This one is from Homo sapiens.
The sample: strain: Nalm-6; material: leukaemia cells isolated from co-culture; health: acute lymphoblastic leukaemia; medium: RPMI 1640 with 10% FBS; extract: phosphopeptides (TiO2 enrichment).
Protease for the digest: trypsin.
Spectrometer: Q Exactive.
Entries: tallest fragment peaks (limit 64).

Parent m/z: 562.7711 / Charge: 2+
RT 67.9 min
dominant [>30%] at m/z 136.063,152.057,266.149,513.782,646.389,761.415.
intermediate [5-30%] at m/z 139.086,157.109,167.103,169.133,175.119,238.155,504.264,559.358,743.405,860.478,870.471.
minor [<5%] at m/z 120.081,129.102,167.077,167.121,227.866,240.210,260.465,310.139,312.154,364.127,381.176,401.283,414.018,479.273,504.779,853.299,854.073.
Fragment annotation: 175.119 (y1), 401.283 (y3), 559.358 (y5), 646.389 (y6), 761.415 (y7), 860.478 (y8), 479.273 (y9 2+), 364.127 (b3), 157.109 (y1-H2O), 743.405 (y7-H2O), 266.149 (b3-H3PO4), 381.176 (b4-H3PO4), 513.782 (parent-H3PO4 2+), 312.154 (int. PVD)
Best match: S(ph)PVDSGTILR, probability 99%
Mods: phosphorylation on S1 | Theoretical neutral mass: 1123.5275 Da | Explained intensity: 63% | Backbone bonds with an ion: 7 of 9 | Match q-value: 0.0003 | Species: Homo sapiens | Observed mass: 1123.528 Da | Residues whose order the peaks leave open: G6-T7